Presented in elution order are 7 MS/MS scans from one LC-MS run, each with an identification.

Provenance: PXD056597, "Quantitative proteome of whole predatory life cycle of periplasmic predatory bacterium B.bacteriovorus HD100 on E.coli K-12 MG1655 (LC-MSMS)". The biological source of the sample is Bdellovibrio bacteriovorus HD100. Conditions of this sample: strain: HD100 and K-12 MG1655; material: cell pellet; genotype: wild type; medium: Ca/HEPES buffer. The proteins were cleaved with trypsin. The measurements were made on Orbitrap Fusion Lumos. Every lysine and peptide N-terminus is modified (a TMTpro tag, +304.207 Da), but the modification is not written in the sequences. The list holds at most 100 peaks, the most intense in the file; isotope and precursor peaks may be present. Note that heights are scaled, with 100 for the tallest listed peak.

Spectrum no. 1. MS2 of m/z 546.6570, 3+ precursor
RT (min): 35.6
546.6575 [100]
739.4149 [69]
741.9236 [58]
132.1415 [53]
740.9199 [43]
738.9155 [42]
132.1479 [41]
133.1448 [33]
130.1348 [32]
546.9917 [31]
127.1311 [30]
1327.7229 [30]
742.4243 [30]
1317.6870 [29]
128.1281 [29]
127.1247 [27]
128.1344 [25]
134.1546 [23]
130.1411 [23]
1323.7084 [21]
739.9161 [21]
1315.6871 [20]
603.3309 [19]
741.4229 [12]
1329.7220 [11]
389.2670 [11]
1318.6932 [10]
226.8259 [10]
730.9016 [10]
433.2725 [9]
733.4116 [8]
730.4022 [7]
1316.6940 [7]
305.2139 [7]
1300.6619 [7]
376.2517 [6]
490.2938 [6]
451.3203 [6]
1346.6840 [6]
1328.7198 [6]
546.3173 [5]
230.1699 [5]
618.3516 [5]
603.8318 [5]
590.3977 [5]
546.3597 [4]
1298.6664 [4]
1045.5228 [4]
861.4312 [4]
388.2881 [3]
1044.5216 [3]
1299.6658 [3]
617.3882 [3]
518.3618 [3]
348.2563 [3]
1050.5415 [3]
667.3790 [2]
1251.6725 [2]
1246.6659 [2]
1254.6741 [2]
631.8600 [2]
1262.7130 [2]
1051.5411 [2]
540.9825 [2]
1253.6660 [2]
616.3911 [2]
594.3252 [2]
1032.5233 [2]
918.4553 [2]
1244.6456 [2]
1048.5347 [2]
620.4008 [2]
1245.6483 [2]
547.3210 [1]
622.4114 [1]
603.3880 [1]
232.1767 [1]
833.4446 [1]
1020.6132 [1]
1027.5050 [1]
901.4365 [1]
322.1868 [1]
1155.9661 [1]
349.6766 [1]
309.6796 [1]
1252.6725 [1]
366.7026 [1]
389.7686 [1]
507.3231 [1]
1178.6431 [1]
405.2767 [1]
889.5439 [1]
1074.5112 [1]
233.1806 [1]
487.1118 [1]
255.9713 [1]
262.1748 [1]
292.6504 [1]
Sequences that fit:
- ANQNEGLRK, very likely
Precursor error: -0.9 ppm | Bonds covered: 6 of 8 | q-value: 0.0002 | Species: Bdellovibrio bacteriovorus | Precursor neutral mass: 1636.949 Da
Peak labels: reporter = 127.1247; reporter = 127.1311; reporter = 128.1281; reporter = 128.1344; reporter = 130.1348; reporter = 130.1411; reporter = 132.1415; reporter = 132.1479; reporter = 133.1448; reporter = 134.1546; cleaved tag = 305.2139; a1+ = 348.2563; b1+ = 376.2517; y4++ = 389.2670; y4++ 13C = 389.7686; y1+ = 451.3203; b2+ = 490.2938; p-NH3+++ = 540.9825; p+++ = 546.6575; p+++ 13C = 546.9917; p+++ 13C2 = 547.3210; y2-NH3+ = 590.3977; b8++ = 594.3252; b3+ = 618.3516; y8++ = 631.8600; a5+ = 833.4446; b5+ = 861.4312; y5-NH3+ = 889.5439; b6-NH3+ = 901.4365; b6+ = 918.4553; y6+ = 1020.6132; y8+ = 1262.7130

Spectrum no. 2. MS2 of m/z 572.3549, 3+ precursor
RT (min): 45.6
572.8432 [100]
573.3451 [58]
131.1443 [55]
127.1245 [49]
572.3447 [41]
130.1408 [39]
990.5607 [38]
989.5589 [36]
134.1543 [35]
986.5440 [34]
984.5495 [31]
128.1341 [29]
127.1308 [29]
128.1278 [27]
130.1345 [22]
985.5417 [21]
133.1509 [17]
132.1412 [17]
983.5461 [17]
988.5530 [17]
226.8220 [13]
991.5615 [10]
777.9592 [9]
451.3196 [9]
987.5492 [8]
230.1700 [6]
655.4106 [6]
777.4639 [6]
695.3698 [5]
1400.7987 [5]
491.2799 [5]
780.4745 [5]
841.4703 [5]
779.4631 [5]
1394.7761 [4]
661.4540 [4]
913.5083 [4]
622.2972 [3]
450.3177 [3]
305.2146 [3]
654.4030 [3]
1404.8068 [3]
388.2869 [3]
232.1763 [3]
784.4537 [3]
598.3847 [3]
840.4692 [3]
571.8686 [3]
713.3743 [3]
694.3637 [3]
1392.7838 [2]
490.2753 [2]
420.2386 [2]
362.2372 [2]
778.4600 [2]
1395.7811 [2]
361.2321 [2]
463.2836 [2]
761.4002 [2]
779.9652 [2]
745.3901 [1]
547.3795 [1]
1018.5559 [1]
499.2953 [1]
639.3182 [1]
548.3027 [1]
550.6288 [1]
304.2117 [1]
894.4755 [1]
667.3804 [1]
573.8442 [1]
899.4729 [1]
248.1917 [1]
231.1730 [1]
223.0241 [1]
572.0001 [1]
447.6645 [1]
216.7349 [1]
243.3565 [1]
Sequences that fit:
- DSDKPLK, very likely
Precursor error: -1.0 ppm | Bonds covered: 4 of 6 | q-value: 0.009 | Species: Bdellovibrio bacteriovorus | Precursor neutral mass: 1714.043 Da
Peak labels: reporter = 127.1245; reporter = 127.1308; reporter = 128.1278; reporter = 128.1341; reporter = 130.1345; reporter = 130.1408; reporter = 131.1443; reporter = 132.1412; reporter = 133.1509; reporter = 134.1543; cleaved tag = 305.2146; b1+ = 420.2386; y1+ = 451.3196; y4++ = 547.3795; b3+ = 622.2972; y3+ = 661.4540

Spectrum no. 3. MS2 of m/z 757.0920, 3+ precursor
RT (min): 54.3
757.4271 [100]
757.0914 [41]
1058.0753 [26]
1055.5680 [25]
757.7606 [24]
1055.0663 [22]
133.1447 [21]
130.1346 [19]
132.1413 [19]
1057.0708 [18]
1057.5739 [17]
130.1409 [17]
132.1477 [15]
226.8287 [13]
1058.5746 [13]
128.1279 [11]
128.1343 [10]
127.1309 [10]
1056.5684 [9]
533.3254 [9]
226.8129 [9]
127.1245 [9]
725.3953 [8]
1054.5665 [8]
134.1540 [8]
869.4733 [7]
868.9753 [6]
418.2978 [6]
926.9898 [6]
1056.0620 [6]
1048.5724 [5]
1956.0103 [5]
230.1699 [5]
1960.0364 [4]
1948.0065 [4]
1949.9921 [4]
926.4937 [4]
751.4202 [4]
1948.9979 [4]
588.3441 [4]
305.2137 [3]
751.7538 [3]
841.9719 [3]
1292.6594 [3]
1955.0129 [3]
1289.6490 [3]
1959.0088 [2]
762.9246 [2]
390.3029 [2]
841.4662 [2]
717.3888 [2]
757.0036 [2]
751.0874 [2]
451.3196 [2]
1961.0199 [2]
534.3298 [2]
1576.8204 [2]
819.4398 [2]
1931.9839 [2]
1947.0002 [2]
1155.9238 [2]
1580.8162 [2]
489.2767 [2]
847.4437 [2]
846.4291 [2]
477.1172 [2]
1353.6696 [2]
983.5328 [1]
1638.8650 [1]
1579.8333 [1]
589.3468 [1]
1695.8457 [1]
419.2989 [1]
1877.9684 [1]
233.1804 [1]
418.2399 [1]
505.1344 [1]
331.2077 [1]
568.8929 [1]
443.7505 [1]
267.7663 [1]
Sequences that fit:
- IDVNGTSKEEVASGVR, near certain
Precursor error: -1.3 ppm | Bonds covered: 9 of 15 | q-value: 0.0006 | Species: Bdellovibrio bacteriovorus | Precursor neutral mass: 2268.254 Da
Peak labels: reporter = 127.1245; reporter = 127.1309; reporter = 128.1279; reporter = 128.1343; reporter = 130.1346; reporter = 130.1409; reporter = 132.1413; reporter = 132.1477; reporter = 133.1447; reporter = 134.1540; cleaved tag = 305.2137; y3+ = 331.2077; a1+ = 390.3029; y4+ = 418.2399; b1+ = 418.2978; b1+ 13C = 419.2989; y5+ = 489.2767; b2+ = 533.3254; b2+ 13C = 534.3298; y6+ = 588.3441; y6+ 13C = 589.3468; y7+ = 717.3888; y11-NH3++ = 725.3953; p-H2O+++ = 751.0874; p-NH3+++ = 751.4202; p-NH3+++ 13C = 751.7538; p+++ = 757.0914; p+++ 13C = 757.4271; p+++ 13C2 = 757.7606; y13++ = 819.4398; b10++ = 841.4662; b10++ 13C = 841.9719; y8+ = 846.4291; y14++ = 868.9753; y14++ 13C = 869.4733; y15++ = 926.4937; y15++ 13C = 926.9898

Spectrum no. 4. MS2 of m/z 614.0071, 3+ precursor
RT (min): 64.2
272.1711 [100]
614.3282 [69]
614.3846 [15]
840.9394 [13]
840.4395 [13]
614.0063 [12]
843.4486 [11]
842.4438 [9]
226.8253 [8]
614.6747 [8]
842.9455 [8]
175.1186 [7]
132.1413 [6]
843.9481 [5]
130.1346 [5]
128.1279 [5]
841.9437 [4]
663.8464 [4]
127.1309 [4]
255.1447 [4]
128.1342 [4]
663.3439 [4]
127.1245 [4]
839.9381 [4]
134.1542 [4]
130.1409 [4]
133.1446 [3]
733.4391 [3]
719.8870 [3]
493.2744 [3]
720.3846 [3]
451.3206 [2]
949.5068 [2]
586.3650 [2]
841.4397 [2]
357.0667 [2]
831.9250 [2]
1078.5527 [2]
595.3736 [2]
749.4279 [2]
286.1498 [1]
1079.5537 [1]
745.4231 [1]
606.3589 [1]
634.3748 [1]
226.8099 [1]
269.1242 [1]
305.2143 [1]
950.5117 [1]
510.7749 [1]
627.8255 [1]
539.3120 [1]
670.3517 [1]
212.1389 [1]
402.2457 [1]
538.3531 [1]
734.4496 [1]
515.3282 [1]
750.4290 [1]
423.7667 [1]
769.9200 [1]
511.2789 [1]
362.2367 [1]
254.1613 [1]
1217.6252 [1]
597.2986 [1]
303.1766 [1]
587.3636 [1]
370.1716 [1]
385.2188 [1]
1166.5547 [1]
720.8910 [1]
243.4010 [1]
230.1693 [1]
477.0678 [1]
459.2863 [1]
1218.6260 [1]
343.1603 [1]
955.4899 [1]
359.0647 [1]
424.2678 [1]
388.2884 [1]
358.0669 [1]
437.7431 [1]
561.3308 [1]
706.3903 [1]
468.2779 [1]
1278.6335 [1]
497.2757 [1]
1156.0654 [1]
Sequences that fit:
- GMIREEAYALVQR, very likely
Precursor error: -0.1 ppm | Bonds covered: 12 of 12 | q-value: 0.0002 | Species: Bdellovibrio bacteriovorus | Precursor neutral mass: 1838.999 Da
Peak labels: reporter = 127.1245; reporter = 127.1309; reporter = 128.1279; reporter = 128.1342; reporter = 130.1346; reporter = 130.1409; reporter = 132.1413; reporter = 133.1446; reporter = 134.1542; y1+ = 175.1186; y2-NH3+ = 286.1498; y2+ = 303.1766; cleaved tag = 305.2143; b1+ = 362.2367; y3-NH3+ = 385.2188; y3+ = 402.2457; b5-NH3++ = 437.7431; b2+ = 493.2744; b6++ = 510.7749; b6++ 13C = 511.2789; y4+ = 515.3282; y5+ = 586.3650; y5+ 13C = 587.3636; b3+ = 606.3589; p+++ = 614.0063; b8++ = 627.8255; b9++ = 663.3439; b9++ 13C = 663.8464; b10++ = 719.8870; b10++ 13C = 720.3846; b10++ 13C2 = 720.8910; y6+ = 749.4279; y6+ 13C = 750.4290; y8+ = 949.5068; y8+ 13C = 950.5117; y9+ = 1078.5527; y9+ 13C = 1079.5537; y10-NH3+ = 1217.6252; y10-NH3+ 13C = 1218.6260

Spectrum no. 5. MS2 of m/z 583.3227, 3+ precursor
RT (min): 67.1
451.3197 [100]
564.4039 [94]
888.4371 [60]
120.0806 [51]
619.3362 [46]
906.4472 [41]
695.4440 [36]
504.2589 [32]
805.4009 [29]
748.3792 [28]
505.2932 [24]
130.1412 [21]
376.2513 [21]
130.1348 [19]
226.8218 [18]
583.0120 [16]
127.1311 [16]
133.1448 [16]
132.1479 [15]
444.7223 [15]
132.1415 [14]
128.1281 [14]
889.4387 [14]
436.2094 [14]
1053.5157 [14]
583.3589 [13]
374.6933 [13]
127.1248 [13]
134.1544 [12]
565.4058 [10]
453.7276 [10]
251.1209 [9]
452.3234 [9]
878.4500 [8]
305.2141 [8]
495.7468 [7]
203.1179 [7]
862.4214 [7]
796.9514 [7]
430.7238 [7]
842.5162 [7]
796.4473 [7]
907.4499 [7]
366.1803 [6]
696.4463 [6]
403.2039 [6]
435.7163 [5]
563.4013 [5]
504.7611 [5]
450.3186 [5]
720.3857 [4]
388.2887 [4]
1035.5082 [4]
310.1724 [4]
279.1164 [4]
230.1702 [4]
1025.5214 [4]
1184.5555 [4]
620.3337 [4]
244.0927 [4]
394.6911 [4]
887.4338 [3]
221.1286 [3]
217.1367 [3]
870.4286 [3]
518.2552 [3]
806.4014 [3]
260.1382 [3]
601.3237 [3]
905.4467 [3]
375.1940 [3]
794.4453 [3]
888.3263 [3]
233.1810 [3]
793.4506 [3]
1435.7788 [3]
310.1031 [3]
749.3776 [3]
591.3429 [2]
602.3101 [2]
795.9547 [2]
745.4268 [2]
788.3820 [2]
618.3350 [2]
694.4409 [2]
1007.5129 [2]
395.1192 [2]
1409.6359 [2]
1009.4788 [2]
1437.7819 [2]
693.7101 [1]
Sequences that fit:
- AENEGTFMLK, near certain
Precursor error: -0.5 ppm | Bonds covered: 9 of 9 | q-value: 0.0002 | Precursor neutral mass: 1746.946 Da
Peak labels: immonium F = 120.0806; reporter = 127.1248; reporter = 127.1311; reporter = 128.1281; reporter = 130.1348; reporter = 130.1412; reporter = 132.1415; reporter = 132.1479; reporter = 133.1448; reporter = 134.1544; int. EN = 244.0927; int. FM-CO = 251.1209; int. FM = 279.1164; cleaved tag = 305.2141; b1+ = 376.2513; y1+ = 451.3197; y1+ 13C = 452.3234; b2+ = 505.2932; y2+ = 564.4039; y2+ 13C = 565.4058; a3+ = 591.3429; b3-H2O+ = 601.3237; b3-NH3+ = 602.3101; b3+ = 619.3362; b3+ 13C = 620.3337; y3+ = 695.4440; y3+ 13C = 696.4463; a4+ = 720.3857; b4+ = 748.3792; b4+ 13C = 749.3776; b5+ = 805.4009; b5+ 13C = 806.4014; y4+ = 842.5162; a6+ = 878.4500; b6-H2O+ = 888.4371; b6-H2O+ 13C = 889.4387; b6+ = 906.4472; b6+ 13C = 907.4499; a7+ = 1025.5214; b7-H2O+ = 1035.5082; b7+ = 1053.5157; b8+ = 1184.5555

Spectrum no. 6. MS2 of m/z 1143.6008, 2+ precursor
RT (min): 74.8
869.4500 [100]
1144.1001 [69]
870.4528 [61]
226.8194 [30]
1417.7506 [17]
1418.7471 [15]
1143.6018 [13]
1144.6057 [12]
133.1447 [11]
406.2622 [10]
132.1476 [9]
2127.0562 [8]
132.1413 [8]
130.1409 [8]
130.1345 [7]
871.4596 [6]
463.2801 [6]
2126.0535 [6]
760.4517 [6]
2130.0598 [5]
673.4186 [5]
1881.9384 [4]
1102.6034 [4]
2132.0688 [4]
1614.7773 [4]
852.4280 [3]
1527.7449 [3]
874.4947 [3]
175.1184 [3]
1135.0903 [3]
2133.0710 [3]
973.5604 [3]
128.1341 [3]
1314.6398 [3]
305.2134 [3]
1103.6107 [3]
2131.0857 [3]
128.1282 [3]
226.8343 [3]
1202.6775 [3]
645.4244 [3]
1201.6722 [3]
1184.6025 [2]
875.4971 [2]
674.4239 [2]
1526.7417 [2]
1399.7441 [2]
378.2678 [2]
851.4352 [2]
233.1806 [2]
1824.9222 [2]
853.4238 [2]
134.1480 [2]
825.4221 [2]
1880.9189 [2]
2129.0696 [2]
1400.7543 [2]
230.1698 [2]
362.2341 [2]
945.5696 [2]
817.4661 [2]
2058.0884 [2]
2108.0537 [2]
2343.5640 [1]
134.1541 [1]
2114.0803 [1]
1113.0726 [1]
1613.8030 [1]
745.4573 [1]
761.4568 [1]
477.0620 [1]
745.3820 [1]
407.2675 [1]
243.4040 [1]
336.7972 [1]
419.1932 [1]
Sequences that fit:
- TGPLSGGVEVTDPGTYYLR, near certain
Precursor error: +0.3 ppm | Bonds covered: 11 of 18 | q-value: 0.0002 | Species: Bdellovibrio bacteriovorus | Precursor neutral mass: 2285.187 Da
Peak labels: reporter = 128.1282; reporter = 128.1341; reporter = 130.1345; reporter = 130.1409; reporter = 132.1413; reporter = 132.1476; reporter = 133.1447; reporter = 134.1480; reporter = 134.1541; y1+ = 175.1184; cleaved tag = 305.2134; a1+ = 378.2678; b1+ = 406.2622; b1+ 13C = 407.2675; int. PGTY = 419.1932; b2+ = 463.2801; a4+ = 645.4244; b4+ = 673.4186; b4+ 13C = 674.4239; b5+ = 760.4517; b5+ 13C = 761.4568; b6+ = 817.4661; y7-H2O+ = 851.4352; y7-NH3+ = 852.4280; y7-NH3+ 13C = 853.4238; y7+ = 869.4500; y7+ 13C = 870.4528; y7+ 13C2 = 871.4596; b7+ = 874.4947; b7+ 13C = 875.4971; a8+ = 945.5696; b8+ = 973.5604; b9+ = 1102.6034; b9+ 13C = 1103.6107; p-NH3++ = 1135.0903; p++ = 1143.6018; y10+ = 1184.6025; b10+ = 1201.6722; b10+ 13C = 1202.6775; b12-H2O+ = 1399.7441; b12-H2O+ 13C = 1400.7543; b12+ = 1417.7506; b12+ 13C = 1418.7471; y14+ = 1526.7417; y14+ 13C = 1527.7449; y18+ = 1880.9189

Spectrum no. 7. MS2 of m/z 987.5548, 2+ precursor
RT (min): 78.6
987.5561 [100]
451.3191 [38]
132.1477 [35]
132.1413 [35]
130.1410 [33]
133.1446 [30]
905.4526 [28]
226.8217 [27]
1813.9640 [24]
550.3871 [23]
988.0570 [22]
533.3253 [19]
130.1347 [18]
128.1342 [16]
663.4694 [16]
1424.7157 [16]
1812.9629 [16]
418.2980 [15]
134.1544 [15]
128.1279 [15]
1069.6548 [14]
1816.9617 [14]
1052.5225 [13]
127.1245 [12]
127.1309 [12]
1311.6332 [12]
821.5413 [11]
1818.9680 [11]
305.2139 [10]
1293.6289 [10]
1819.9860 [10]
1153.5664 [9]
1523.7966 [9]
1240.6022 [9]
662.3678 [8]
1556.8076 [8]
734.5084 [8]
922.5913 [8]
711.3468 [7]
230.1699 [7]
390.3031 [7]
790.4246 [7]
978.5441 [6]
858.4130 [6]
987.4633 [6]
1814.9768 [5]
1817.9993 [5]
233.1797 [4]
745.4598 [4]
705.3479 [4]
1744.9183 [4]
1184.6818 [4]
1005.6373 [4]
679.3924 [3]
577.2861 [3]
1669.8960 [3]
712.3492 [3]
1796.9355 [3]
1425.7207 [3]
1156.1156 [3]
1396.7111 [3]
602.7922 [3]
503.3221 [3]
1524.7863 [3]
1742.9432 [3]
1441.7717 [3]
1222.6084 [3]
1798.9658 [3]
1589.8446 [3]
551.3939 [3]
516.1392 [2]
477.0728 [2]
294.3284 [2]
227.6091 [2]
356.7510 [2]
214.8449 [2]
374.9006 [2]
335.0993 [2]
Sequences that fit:
- IDEQDFTSALVK, near certain
Precursor error: -0.8 ppm | Bonds covered: 11 of 11 | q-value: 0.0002 | Species: Bdellovibrio bacteriovorus | Precursor neutral mass: 1973.095 Da
Peak labels: reporter = 127.1245; reporter = 127.1309; reporter = 128.1279; reporter = 128.1342; reporter = 130.1347; reporter = 130.1410; reporter = 132.1413; reporter = 132.1477; reporter = 133.1446; reporter = 134.1544; cleaved tag = 305.2139; a1+ = 390.3031; b1+ = 418.2980; y1+ = 451.3191; b2+ = 533.3253; y2+ = 550.3871; y2+ 13C = 551.3939; b3+ = 662.3678; y3+ = 663.4694; y4+ = 734.5084; b4+ = 790.4246; y5+ = 821.5413; b5+ = 905.4526; y6+ = 922.5913; p-H2O++ = 978.5441; p++ = 987.5561; p++ 13C = 988.0570; b6+ = 1052.5225; y7+ = 1069.6548; b7+ = 1153.5664; y8+ = 1184.6818; b8+ = 1240.6022; b9-H2O+ = 1293.6289; b9+ = 1311.6332; b10+ = 1424.7157; b10+ 13C = 1425.7207; y10+ = 1441.7717; b11+ = 1523.7966; y11+ = 1556.8076